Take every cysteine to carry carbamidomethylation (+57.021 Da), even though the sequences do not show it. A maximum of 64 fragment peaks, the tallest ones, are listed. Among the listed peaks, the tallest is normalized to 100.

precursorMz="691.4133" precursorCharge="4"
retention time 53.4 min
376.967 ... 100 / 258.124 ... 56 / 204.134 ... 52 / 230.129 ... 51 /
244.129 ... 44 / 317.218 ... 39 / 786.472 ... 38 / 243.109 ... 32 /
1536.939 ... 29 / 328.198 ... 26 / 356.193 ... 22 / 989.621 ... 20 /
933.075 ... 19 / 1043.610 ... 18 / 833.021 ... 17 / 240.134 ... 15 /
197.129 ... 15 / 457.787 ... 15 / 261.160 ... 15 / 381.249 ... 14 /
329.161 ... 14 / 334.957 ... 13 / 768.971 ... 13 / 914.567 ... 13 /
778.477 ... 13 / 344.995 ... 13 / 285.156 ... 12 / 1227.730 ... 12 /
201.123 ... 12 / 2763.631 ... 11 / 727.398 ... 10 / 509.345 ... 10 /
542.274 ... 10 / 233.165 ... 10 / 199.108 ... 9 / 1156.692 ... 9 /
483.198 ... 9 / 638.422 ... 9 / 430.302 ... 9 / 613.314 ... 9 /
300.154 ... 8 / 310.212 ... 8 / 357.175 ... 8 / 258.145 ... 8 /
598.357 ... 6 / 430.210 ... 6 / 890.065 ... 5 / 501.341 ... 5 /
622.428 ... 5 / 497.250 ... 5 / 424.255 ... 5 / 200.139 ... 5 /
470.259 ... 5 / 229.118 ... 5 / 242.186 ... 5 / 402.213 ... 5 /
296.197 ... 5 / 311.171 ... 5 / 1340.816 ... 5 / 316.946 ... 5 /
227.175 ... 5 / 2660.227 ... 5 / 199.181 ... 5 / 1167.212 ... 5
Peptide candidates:
  TAAWAGNILSIKPVIAIEKGEVAILGK (0.99)
Molecular formula: C128H216N32O35
Share of listed intensity explained: 51%
Bonds covered: 16 of 26
Neutral mass: 2761.624 Da
Identified fragments:
y2+: 204.134
int(AGN): 243.109
b3+: 244.129
int(GNI): 285.156
int(EVA): 300.154
int(PVI): 310.212
y3+: 317.218
int(AAW): 329.161
int(AGNI): 356.193
int(GEVA): 357.175
int(PVIA): 381.249
a4+: 402.213
b4+: 430.210
y4+: 430.302
y9++: 457.787
y5+: 501.341
y15++: 768.971
y23+++: 778.477
y8+: 786.472
y16++: 833.021
y9+: 914.567
y18++: 933.075
y19++: 989.621
y10+: 1043.610
y11+: 1156.692
y23++: 1167.212
y12+: 1227.730
y13+: 1340.816
y15+: 1536.939

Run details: Source species: Roseburia intestinalis L1-82. Conditions of this sample: strain: L1-82; genome: PRJNA30005; medium: YCFA with 0.5% acetylated galactoglucomannan; time: mid-exponential phase. Digestion was done with trypsin. The mass spectrometer used was Q Exactive, with HCD as the fragmentation method.